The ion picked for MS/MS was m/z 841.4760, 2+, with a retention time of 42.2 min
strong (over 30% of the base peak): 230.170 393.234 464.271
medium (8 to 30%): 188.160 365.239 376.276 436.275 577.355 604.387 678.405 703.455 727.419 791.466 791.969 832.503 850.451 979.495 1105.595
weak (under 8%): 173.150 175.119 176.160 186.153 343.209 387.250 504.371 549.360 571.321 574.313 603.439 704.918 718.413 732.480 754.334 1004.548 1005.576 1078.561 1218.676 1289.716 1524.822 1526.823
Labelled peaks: 376.28 [y1 +K(tmt)] | 604.39 [y2 +K(succ)] | 703.46 [y3 +V] | 832.50 [y4 +E] | 1004.55 [y6 +GD] | 1105.60 [y7 +T] | 1218.68 [y8 +L] | 1289.72 [y9 +A] | 393.23 [b1 +(tmt)-Y] | 464.27 [b2 +A] | 577.36 [b3 +L] | 678.41 [b4 +T] | 850.45 [b6 +GD] | 979.50 [b7 +E] | 1078.56 [b8 +V] | 365.24 [a1] | 436.28 [a2] | 549.36 [a3] | 230.17 [tag ion]
Proposed sequence: (tmt)-YALTGDEVK(succ)K(tmt) (confidence 0.90)
PTMs: a TMT 6/10/11-plex tag on the N-terminus, succinylation on K9 and a TMT 6/10/11-plex tag on K10 | Elemental formula: C70[13C]8H126N14[15N]2O24 | Precursor mass error: +2.0 ppm | Intensity explained: 71% | Precursor neutral mass: 1680.937 Da | Stretches of unproven order: G5-D6

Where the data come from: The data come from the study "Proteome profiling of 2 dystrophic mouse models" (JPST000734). Sample from Mus musculus. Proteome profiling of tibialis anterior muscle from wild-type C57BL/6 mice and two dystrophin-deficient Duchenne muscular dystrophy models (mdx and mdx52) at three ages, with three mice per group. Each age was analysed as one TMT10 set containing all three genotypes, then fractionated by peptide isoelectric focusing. Experimental condition: strain: C57BL/6 background; material: tibialis anterior muscle; health: mixed: healthy and Duchenne muscular dystrophy models; time: 16 weeks of age; multiplexed genotypes: wild type, mdx, mdx52 (3 mice each); fraction: IEF fraction 28. The digesting enzyme was trypsin. Fragmentation: HCD; instrument: Q Exactive.